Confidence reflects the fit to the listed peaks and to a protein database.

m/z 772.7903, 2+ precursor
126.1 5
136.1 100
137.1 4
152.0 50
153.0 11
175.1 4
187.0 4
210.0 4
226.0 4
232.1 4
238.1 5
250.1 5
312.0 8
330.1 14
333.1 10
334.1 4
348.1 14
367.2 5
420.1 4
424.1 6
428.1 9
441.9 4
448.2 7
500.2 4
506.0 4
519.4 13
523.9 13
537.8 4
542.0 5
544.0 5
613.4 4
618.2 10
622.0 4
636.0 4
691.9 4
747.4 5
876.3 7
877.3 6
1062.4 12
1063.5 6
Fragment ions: -
What it could be: unknown
Observed mass: 1543.566 Da

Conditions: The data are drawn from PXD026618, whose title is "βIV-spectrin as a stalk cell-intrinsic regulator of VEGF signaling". organism=Mus musculus. The sample: material: endothelial cells; extract: phosphopeptide enrichment, TiO2. The instrument in this experiment was Orbitrap Fusion Lumos. The fragment scans are low resolution (about ±0.5 m/z).